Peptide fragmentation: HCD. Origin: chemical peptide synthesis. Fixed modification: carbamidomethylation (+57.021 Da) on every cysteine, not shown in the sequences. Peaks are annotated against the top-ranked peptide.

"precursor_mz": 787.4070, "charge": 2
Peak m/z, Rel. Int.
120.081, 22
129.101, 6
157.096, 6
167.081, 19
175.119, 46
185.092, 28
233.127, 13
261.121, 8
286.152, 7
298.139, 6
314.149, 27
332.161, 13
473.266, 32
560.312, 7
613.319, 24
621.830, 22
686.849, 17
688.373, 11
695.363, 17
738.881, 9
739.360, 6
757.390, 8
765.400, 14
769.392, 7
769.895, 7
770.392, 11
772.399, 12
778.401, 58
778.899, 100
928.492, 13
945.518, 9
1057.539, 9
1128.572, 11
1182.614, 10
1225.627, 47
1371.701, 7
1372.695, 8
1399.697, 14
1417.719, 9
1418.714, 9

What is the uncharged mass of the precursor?
M = (m/z − 1.00728) × 2 = 1572.799 Da.

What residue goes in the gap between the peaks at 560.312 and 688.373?
Observed 128.061, residue mass 128.059, matched to glutamine (Q).

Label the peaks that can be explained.
* 175.119 = y1 +R
* 560.312 = y5
* 688.373 = y6 +Q
* 945.518 = y8 +TR
* 473.266 = y8^2+
* 621.830 = y11^2+ +PAE
* 695.363 = y12^2+ +F
* 738.881 = y13^2+ +S
* 185.092 = b2 +PS
* 332.161 = b3 +F
* 1399.697 = b13
* 286.152 = y2-17
* 928.492 = y8-17
* 1057.539 = y9-17
* 1128.572 = y10-17
* 1225.627 = y11-17
* 613.319 = y11-17^2+
* 1371.701 = y12-18
* 1372.695 = y12-17
* 686.849 = y12-17^2+
* 167.081 = b2-18
* 314.149 = b3-18
* 157.096 = a2
* 778.401 = precursor-18^2+
* 778.899 = precursor-17^2+
* 298.139 = int PAE
* 120.081 = immonium F

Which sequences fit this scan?
PSFPAETRQSGLQR
Confidence: almost certain, 99%

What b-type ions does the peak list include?
b2, b3 and b13.